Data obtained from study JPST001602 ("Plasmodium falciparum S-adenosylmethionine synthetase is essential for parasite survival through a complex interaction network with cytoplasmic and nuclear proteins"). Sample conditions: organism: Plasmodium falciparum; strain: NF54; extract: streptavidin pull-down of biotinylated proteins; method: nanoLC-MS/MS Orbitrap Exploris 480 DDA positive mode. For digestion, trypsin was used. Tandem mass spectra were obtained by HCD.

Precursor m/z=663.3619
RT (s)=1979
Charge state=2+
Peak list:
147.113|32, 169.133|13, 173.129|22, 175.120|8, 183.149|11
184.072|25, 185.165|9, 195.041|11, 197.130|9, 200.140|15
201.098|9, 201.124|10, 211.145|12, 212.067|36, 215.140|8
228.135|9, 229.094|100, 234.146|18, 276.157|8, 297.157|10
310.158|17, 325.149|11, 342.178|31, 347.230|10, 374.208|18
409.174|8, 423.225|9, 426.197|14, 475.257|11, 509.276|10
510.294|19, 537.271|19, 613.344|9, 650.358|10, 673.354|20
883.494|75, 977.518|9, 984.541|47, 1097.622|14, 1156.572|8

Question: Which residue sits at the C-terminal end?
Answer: Lysine [K].

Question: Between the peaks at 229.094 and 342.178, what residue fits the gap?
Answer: The two peaks differ by 113.084; this matches leucine or isoleucine (L/I), residue mass 113.084.

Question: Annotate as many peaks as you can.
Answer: {"147.113": "y1", "173.129": "internal-LS-CO", "183.149": "internal-PL-CO", "197.130": "internal-IT-H2O", "200.140": "internal-NI-CO", "201.098": "a2", "201.124": "internal-LS", "211.145": "internal-PL", "212.067": "b2-NH3", "215.140": "internal-IT", "228.135": "internal-NI", "229.094": "b2", "234.146": "y2", "325.149": "b3-NH3", "342.178": "b3", "347.230": "y3", "374.208": "internal-PLY", "426.197": "b4-NH3", "475.257": "internal-TPLY", "510.294": "y4", "537.271": "internal-PLYY", "650.358": "internal-PLYYL", "673.354": "y5", "883.494": "y7", "984.541": "y8", "1097.622": "y9"}

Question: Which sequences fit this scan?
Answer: NNITPLYYLSK
Reliability: 99%

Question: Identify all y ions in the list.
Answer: y1, y2, y3, y4, y5, y7, y8 and y9.